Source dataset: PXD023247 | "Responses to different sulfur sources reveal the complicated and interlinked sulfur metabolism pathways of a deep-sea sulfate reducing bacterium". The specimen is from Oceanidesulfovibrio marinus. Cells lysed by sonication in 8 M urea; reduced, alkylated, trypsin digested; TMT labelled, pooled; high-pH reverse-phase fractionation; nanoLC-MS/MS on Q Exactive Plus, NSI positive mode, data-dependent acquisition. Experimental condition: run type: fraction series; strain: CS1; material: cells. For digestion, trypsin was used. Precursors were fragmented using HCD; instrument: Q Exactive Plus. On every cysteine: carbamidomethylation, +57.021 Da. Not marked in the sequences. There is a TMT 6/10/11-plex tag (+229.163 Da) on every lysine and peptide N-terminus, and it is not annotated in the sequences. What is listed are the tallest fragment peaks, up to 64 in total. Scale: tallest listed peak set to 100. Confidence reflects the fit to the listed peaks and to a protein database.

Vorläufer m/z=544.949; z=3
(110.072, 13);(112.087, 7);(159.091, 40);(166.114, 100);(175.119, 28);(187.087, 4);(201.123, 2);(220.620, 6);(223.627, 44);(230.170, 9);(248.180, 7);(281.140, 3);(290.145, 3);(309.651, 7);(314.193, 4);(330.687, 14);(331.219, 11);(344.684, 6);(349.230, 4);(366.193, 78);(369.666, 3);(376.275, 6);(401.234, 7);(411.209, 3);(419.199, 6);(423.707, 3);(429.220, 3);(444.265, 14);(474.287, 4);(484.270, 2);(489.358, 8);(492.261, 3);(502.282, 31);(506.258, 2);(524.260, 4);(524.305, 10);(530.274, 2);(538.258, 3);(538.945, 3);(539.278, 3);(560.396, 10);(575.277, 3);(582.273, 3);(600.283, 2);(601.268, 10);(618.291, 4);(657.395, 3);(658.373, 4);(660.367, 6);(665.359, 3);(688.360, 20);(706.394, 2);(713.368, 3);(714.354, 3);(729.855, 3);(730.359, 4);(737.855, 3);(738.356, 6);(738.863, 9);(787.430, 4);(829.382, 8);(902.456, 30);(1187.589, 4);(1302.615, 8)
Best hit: GNTWVDLGDDRR, 99%
Theoretical neutral mass: 1631.8219 Da | Bonds covered: 10 of 11 | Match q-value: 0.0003 | Observed mass: 1631.825 Da
Peaks accounted for: 112.087 = imm R-NH3, 159.091 = imm W, 166.114 = y2 2+, 175.119 = y1, 223.627 = y3 2+, 230.170 = tag ion, 281.140 = y4 2+, 309.651 = y5 2+, 314.193 = y2-NH3, 331.219 = y2, 366.193 = y6 2+, 401.234 = b2, 423.707 = y7 2+, 429.220 = y3-NH3, 474.287 = a3, 484.270 = b3-H2O, 502.282 = b3, 538.945 = p-H2O 3+, 539.278 = p-H2O 3+ 13C, 600.283 = y5-H2O, 601.268 = y5-NH3, 618.291 = y5, 660.367 = a4, 688.360 = b4, 713.368 = y6-H2O, 714.354 = y6-NH3, 729.855 = b11 2+, 730.359 = b11 2+ 13C, 787.430 = b5, 829.382 = y7-NH3, 902.456 = b6, 1187.589 = b9, 1302.615 = b10